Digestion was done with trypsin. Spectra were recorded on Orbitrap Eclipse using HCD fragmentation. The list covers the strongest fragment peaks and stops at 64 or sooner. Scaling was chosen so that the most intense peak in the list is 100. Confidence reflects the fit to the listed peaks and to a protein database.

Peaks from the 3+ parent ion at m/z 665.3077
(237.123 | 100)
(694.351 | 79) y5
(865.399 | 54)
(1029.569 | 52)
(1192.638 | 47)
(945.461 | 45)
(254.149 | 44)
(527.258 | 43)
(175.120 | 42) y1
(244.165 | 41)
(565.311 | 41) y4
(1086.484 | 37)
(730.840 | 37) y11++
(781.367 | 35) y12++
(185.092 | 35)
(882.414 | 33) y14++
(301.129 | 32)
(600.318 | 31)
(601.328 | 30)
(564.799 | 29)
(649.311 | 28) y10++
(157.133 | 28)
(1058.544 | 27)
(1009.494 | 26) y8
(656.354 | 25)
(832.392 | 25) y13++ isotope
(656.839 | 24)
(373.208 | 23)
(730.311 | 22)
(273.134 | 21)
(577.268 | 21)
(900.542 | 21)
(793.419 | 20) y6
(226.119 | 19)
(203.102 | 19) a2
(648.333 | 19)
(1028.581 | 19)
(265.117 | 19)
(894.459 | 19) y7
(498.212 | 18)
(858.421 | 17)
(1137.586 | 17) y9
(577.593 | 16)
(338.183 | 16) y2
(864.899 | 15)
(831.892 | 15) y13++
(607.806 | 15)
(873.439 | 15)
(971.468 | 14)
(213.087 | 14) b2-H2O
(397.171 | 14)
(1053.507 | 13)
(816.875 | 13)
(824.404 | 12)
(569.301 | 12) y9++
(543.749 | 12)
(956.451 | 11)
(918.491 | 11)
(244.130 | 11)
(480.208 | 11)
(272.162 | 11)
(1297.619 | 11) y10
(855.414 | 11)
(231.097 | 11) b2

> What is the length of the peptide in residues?
A total of 16 residues.

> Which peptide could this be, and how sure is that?
ETTTTYC(+57.02)KDTVENIYR
Estimated confidence: 99%

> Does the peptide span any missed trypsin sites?
1, namely after K8.